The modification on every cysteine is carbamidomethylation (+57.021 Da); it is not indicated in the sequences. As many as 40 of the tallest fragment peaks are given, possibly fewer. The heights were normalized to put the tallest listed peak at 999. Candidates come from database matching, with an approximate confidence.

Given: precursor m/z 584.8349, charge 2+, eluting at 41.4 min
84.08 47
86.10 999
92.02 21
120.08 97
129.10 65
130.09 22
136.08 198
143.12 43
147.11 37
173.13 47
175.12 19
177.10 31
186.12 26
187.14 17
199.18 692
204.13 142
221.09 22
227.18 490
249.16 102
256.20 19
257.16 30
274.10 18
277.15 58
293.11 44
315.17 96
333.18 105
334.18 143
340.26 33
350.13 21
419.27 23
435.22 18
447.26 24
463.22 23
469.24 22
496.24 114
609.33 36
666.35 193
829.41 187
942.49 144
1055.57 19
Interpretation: LLLYGLYEGK (prob. 99%)
Molecular formula: C57H89N11O15
Theoretical neutral mass: 1167.6540 Da
Backbone bonds with an ion: 9 of 9
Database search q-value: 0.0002
Matched peaks: [(84.08, "K-NH3 immonium"), (86.10, "L/I immonium"), (129.10, "y1-H2O+"), (130.09, "y1-NH3+"), (136.08, "Y immonium"), (147.11, "y1+"), (186.12, "y2-H2O+"), (199.18, "a2+"), (204.13, "y2+"), (221.09, "int. YG"), (227.18, "b2+"), (249.16, "int. LY-CO"), (277.15, "int. LY"), (293.11, "int. YE"), (315.17, "y3-H2O+"), (333.18, "y3+"), (334.18, "int. LYG"), (340.26, "b3+"), (350.13, "int. YEG"), (447.26, "int. LLYG"), (463.22, "int. GLYE"), (496.24, "y4+"), (609.33, "y5+"), (666.35, "y6+"), (829.41, "y7+"), (942.49, "y8+"), (1055.57, "y9+")]

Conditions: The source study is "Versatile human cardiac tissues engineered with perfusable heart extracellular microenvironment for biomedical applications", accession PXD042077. Sample species: Sus scrofa domesticus. Experimental condition: material: decellularized heart extracellular matrix hydrogel. Cleavage enzyme: trypsin. Instrument: Q Exactive HF; fragmentation: HCD.